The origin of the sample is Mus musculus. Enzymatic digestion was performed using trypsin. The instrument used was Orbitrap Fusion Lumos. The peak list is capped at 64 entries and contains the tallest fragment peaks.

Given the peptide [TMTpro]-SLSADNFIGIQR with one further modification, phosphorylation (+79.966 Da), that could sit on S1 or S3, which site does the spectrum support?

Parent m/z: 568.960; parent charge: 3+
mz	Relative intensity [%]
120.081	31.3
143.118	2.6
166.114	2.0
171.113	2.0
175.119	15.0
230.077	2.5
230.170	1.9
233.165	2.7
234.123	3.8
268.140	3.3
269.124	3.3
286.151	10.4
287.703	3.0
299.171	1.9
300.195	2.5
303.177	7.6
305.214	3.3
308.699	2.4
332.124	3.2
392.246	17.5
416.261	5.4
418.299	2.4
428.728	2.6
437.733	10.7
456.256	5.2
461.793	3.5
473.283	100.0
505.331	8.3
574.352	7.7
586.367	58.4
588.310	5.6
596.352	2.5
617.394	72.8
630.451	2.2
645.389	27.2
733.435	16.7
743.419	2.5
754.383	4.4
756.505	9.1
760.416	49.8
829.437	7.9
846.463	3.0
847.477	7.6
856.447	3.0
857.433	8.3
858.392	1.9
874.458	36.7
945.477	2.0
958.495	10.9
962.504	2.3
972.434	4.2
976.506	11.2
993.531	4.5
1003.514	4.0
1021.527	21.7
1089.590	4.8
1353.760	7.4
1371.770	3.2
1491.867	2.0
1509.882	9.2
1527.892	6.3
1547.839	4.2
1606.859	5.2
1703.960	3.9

The modification is assigned to S3: [TMTpro]-SLS[Phospho]ADNFIGIQR. S3, not S1, is consistent with b1 at 392.246 and b2 at 505.331.

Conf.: firm, 99%
Matched peaks: 473.283 y4, 586.367 y5, 760.416 b5-98, 874.458 b6-98, 120.081 imm. F, 645.389 b4-98, 1021.527 b7-98, 392.246 b1, 733.435 y6, 175.119 y1, 286.151 y2-17, 505.331 b2, 574.352 b3-98, 847.477 y7, 303.177 y2, 416.261 y3, 456.256 y4-17, 972.434 b6, 305.214 tag ion, 143.118 IG-28 internal, 230.077 DN internal, 962.504 y8, 945.477 y8-17, 171.113 IG internal, 858.392 b5, 299.171 GIQ internal